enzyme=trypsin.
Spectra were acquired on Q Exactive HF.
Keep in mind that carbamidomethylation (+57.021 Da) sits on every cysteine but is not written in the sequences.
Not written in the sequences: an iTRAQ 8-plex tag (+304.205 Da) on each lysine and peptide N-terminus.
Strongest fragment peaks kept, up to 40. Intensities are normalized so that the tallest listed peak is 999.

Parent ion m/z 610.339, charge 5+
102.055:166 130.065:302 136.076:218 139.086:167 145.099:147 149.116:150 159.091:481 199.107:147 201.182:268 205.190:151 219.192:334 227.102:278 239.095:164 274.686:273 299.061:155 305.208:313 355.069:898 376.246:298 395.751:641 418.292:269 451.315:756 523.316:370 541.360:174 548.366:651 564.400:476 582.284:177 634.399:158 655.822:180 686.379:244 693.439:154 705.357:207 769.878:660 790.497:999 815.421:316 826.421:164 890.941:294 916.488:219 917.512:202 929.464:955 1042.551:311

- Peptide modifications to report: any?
  Negative.

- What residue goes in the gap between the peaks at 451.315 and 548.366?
  The gap comes to 97.051. The residue that fits is proline (P), residue mass 97.053.

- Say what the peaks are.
  451.315 [y1], 548.366 [y2], 274.686 [y2++], 541.360 [y4++], 634.399 [y5++], 376.246 [b1], 582.284 [b7++], 655.822 [b8++], 705.357 [b9++], 769.878 [b10++], 826.421 [b11++], 890.941 [b12++], 102.055 [immonium E], 159.091 [immonium W]

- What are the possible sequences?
  1. ATNWDRDFVELEWTKPK	0.99

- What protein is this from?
  Projectin (C7M84_009914, A0A423T5F8), residues 156 to 172.

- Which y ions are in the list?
  y1, y2, y4 and y5.

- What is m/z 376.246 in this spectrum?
  That's b1 at m/z 376.246, in other words the first residue (A), charge 1+.